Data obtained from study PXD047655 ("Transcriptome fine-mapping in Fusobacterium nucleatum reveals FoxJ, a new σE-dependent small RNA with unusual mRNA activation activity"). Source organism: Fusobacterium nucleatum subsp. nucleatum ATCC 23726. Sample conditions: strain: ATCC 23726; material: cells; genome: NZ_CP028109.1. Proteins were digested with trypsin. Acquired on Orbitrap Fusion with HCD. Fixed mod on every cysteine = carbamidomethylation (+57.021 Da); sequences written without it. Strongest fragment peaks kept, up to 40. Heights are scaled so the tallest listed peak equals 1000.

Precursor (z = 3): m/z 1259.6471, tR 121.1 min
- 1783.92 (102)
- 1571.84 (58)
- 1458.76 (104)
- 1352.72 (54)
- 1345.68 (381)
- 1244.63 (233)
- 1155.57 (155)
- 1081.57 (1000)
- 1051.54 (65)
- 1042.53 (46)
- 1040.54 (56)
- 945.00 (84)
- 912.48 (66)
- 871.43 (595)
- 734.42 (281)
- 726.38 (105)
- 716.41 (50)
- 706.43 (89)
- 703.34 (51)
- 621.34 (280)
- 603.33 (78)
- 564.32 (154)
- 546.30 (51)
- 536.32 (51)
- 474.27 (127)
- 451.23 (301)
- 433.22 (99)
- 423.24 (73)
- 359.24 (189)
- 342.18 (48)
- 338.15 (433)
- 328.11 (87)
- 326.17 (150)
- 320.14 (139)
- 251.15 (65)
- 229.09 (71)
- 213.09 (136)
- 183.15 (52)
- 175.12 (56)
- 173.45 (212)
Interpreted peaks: nothing assigned
Proposed sequence: unknown
Observed mass: 3775.919 Da